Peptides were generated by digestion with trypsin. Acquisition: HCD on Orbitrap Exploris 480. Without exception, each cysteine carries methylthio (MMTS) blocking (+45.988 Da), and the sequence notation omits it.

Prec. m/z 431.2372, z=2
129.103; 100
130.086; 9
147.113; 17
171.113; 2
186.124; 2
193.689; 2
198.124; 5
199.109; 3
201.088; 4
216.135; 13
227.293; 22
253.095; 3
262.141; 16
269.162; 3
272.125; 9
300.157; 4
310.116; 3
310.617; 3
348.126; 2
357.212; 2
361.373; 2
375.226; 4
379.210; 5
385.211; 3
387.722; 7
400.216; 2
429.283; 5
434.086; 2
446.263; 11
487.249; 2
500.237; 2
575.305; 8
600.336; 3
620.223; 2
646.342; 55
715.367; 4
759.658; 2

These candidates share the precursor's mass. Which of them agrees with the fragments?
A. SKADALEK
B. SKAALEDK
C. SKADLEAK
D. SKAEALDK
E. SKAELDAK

D; SKAEALDK. b and y ions matched: 6 for A, 8 for B, 6 for C, 11 for D and 7 for E.

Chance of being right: 0.99
What each peak is:
| m/z | ion |
|---|---|
| 129.103 | y1-H2O |
| 646.342 | y6 |
| 147.113 | y1 |
| 262.141 | y2 |
| 216.135 | b2 |
| 446.263 | y4 |
| 130.086 | y1-NH3 |
| 272.125 | int(AEA) |
| 575.305 | y5 |
| 387.722 | y7++ |
| 379.210 | y7-NH3++ |
| 198.124 | b2-H2O |
| 300.157 | int(ALD) |
| 201.088 | int(AE) |
| 375.226 | y3 |
| 715.367 | b7 |
| 385.211 | int(AEAL) |
| 269.162 | b3-H2O |
| 600.336 | b6 |
| 199.109 | b2-NH3 |
| 487.249 | b5 |
| 357.212 | y3-H2O |